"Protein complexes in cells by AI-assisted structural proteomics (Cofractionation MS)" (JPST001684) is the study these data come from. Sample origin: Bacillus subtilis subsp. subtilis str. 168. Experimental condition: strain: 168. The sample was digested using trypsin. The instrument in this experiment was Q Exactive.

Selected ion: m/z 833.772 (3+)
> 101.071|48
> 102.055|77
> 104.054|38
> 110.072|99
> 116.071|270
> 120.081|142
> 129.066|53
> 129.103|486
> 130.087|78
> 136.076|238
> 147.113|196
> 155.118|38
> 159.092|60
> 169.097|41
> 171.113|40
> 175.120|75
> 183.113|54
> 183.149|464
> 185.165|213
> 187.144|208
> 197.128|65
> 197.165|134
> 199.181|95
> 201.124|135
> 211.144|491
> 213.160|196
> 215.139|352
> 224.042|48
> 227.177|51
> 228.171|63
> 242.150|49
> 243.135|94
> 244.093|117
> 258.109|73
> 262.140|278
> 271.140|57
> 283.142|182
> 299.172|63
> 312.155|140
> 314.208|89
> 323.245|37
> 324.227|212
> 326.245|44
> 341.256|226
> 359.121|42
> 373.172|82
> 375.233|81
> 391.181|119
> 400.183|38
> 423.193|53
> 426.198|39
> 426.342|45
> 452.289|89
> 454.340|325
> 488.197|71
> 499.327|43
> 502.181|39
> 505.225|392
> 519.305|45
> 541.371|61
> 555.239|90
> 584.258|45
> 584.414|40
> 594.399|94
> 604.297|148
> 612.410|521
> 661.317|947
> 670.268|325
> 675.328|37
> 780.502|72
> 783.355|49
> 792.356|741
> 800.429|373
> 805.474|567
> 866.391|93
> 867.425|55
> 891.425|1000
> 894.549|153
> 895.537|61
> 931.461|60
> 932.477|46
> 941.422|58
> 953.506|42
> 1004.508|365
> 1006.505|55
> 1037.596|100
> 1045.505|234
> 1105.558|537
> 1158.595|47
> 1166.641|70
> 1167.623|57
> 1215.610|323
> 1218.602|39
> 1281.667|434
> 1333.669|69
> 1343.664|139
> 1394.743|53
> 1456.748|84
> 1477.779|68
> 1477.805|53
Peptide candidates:
- KVIISAPANE(me)EDITIVMGVNEDK, fairly confident
Modifications: methylation on E10; Calculated monoisotopic mass: 2498.2938 Da; Explained intensity: 70%; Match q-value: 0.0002; Organism: Bacillus subtilis; Measured neutral mass: 2498.294 Da
Marked peaks: 891.425 y8; 661.317 y6; 792.356 y7; 1105.558 y10; 612.410 b6; 211.144 b2-NH3; 129.103 y1-H2O; 1281.667 b12; 505.225 y4; 1004.508 y9; 215.139 int. IT; 454.340 b4; 670.268 int. PANE(me)ED; 262.140 y2; 341.256 b3; 185.165 int. VI-CO; 324.227 b3-NH3; 187.144 int. IT-CO; 213.160 int. VI; 147.113 y1; 283.142 int. PAN; 894.549 b9; 604.297 y5; 201.124 int. IS; 391.181 y3; 244.093 int. NE; 1037.596 b10; 199.181 int. II-CO; 594.399 b6-H2O; 555.239 int. PANE(me)E; 314.208 int. IIS; 373.172 y3-H2O; 130.087 y1-NH3; 102.055 immonium E; 258.109 int. NE(me); 780.502 b8; 488.197 y4-NH3; 1166.641 b11; 1333.669 y12; 1477.779 b14-H2O; 197.128 int. IT-H2O; 228.171 b2; 541.371 b5; 271.140 int. GVN; 183.113 int. IS-H2O; 1394.743 b13; 227.177 int. II; 426.342 a4; 519.305 b10²⁺; 326.245 int. VII; 359.121 int. NED; 169.097 int. AP; 584.414 a6; 426.198 int. PANE(me); 502.181 int. NE(me)ED; 400.183 int. GVNE; 104.054 immonium M; 323.245 b3-H2O